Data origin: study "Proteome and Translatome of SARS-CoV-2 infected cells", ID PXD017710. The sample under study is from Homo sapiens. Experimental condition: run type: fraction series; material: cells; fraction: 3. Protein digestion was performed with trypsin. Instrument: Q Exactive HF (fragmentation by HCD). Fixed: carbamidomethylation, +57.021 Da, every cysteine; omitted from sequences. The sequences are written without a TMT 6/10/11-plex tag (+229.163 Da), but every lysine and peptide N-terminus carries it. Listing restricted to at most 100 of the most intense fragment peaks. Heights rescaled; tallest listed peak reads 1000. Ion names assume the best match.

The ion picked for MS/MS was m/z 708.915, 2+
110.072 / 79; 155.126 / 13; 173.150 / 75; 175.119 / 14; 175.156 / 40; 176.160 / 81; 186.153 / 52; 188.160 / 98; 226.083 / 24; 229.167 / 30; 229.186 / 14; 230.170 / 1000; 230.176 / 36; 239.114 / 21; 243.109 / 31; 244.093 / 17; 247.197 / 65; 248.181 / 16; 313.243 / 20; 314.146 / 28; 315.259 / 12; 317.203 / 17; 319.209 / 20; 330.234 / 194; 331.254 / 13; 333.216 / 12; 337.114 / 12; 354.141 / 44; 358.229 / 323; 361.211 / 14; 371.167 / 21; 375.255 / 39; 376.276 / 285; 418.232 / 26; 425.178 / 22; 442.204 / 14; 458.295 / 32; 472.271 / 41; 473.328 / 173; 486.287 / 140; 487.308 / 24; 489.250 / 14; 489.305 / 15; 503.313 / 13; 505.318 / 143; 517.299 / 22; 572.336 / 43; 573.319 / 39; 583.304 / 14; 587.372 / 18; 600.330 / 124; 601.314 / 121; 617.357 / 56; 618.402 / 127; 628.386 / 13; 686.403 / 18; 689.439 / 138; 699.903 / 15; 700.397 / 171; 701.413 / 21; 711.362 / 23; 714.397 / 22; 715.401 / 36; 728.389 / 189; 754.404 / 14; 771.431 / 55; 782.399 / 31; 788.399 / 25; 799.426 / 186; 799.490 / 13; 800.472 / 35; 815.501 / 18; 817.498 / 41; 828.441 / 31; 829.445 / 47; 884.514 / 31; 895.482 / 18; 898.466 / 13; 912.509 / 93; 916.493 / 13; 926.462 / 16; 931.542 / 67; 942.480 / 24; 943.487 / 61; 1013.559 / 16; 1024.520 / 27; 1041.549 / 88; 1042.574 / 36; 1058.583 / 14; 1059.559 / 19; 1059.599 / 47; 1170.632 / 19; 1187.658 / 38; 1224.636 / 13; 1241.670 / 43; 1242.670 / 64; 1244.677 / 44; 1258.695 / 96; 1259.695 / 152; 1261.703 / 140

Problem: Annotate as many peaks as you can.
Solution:
376.276 y1 +K
505.318 y2 +E
618.402 y3 +L
689.439 y4 +A
817.498 y5 +Q
931.542 y6 +N
1059.599 y7 +Q
358.229 b1 +Q
486.287 b2 +Q
600.330 b3 +N
728.389 b4 +Q
799.426 b5 +A
912.509 b6 +L
1041.549 b7 +E
487.308 y2-H2O
799.490 y5-H2O
800.472 y5-NH3
1042.574 y7-NH3
583.304 b3-NH3
711.362 b4-NH3
782.399 b5-NH3
895.482 b6-NH3
1024.520 b7-NH3
330.234 a1
458.295 a2
572.336 a3
771.431 a5
884.514 a6
1013.559 a7
699.903 p-H2O++
700.397 p-NH3++
243.109 internal QN
314.146 internal NQA
371.167 internal QNQ
442.204 internal QNQA
230.170 intact tag

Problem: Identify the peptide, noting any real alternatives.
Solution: QQNQALEK (99%)

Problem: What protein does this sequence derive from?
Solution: A-kinase anchor protein 9 (AKAP9, Q99996), residues 2053 to 2060.

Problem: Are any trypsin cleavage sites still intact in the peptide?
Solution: None.

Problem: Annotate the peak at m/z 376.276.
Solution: m/z: 376.276 | Ion: y1 | Description: the last residue (K), charge 1+